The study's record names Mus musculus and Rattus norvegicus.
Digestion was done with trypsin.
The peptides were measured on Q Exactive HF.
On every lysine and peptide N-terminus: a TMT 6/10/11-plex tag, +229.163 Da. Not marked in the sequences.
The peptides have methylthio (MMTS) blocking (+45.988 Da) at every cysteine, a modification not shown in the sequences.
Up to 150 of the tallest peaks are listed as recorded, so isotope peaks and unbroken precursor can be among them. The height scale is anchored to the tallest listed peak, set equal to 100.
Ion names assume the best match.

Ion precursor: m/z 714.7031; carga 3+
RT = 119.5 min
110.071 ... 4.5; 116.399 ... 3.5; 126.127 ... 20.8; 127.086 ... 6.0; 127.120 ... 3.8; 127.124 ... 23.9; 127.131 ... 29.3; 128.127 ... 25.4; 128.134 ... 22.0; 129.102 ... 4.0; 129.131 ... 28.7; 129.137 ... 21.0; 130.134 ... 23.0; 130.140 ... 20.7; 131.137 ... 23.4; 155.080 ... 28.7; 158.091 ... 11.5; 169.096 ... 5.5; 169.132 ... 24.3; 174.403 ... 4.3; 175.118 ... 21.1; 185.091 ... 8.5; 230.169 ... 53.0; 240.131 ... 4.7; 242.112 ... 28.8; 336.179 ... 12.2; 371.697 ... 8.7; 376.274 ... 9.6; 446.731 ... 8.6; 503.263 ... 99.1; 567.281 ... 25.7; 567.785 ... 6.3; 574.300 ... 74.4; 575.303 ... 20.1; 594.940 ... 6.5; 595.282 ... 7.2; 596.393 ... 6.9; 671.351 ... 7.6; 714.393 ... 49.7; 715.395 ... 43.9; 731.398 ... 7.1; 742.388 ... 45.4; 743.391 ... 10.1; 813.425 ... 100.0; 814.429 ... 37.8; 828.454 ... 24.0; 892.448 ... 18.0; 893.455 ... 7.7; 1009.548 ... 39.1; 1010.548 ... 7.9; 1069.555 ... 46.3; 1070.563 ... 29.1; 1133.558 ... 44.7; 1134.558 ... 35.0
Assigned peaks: 126.13 tag reporter, 127.09 internal PG-CO, 127.12 tag reporter, 127.12 tag reporter, 127.13 tag reporter, 128.13 tag reporter, 128.13 tag reporter, 129.13 tag reporter, 129.14 tag reporter, 130.13 tag reporter, 130.14 tag reporter, 131.14 tag reporter, 155.08 internal PG, 158.09 y1-NH3, 169.10 internal AP, 175.12 y1, 185.09 internal SP, 230.17 intact tag, 240.13 internal APA, 242.11 internal PGS, 446.73 y8^2, 503.26 b3, 567.28 y11^2, 567.79 y11^2 M+1, 574.30 b4, 575.30 b4 M+1, 595.28 y5, 671.35 b5, 714.39 a6, 715.40 a6 M+1, 731.40 y7-CH4SO, 742.39 b6, 743.39 b6 M+1, 813.43 b7, 814.43 b7 M+1, 828.45 y8-CH4SO, 892.45 y8, 893.46 y8 M+1, 1009.55 b9, 1010.55 b9 M+1, 1069.56 y11-CH4SO, 1070.56 y11-CH4SO M+1, 1133.56 y11, 1134.56 y11 M+1
Best candidate: TGDAPAAPVPGSPSITM[+15.9949]ATR
How sure: high
Modifications: oxidation on M17
Chemical formula: C88[13C]4H153N24[15N]O31S
Calculated mass: 2141.0990 Da
Precursor error: -5.4 ppm
Matched intensity: 93%
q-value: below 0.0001
From protein: Serine/threonine-protein phosphatase 4 regulatory subunit 1 (Ppp4r1, Q8VI02)
Position in protein: 482-501
Taxon: Rattus norvegicus
Neutral mass: 2141.087 Da
Residues the ladder does not order: T1-D3, P8-V9, P10-S12, P13-I15, T16-T19